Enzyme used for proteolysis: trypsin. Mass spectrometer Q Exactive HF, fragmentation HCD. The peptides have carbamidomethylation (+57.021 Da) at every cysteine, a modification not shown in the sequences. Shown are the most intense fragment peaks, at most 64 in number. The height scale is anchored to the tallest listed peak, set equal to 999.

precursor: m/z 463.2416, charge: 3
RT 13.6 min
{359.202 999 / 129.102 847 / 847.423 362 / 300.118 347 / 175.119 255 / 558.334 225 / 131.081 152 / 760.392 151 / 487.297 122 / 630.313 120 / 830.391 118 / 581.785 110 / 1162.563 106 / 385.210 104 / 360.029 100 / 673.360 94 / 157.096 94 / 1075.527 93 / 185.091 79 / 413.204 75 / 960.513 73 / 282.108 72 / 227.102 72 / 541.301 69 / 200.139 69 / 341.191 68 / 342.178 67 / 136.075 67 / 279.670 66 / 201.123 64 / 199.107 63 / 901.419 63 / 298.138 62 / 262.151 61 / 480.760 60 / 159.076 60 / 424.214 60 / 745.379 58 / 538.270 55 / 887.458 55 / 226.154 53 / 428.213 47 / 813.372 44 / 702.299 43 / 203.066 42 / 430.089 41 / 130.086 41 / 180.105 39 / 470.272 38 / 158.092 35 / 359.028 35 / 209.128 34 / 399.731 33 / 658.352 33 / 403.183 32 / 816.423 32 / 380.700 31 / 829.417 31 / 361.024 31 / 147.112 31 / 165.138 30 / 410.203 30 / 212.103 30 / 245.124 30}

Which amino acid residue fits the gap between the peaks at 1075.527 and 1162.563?
The gap comes to 87.036. The residue that fits is serine (S), residue mass 87.032.

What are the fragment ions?
b3 2+ 157.096; y1-NH3 158.092; y1 175.119; y3 2+ 180.105; int. PS 185.091; int. AK 200.139; int. IS 201.123; int. SD 203.066; b2-NH3 209.128; b2 226.154; y2-NH3 245.124; y2 262.151; y5 2+ 279.670; int. PSD-H2O 282.108; int. PSD 300.118; y3-H2O 341.191; y3-NH3 342.178; y3 359.202; y7 2+ 380.700; int. SDIS 403.183; b4-H2O 410.203; int. PSDI 413.204; y8 2+ 424.214; b4 428.213; y4-NH3 470.272; y9 2+ 480.760; y4 487.297; y10 2+ 538.270; b5 541.301; y5 558.334; y11 2+ 581.785; y12 2+ 630.313; y6 673.360; y7 760.392; y8-H2O 829.417; b8 830.391; y8 847.423; b9 901.419; y9 960.513; y10 1075.527; y11 1162.563

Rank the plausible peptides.
KPSDISSDAKPSR
How sure: secure

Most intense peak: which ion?
The peak at m/z 359.202 belongs to y3, i.e. the last 3 residues (PSR), charge 1+.

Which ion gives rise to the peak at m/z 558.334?
The m/z 558.334 peak is y5, meaning the last 5 residues (AKPSR), charge 1+.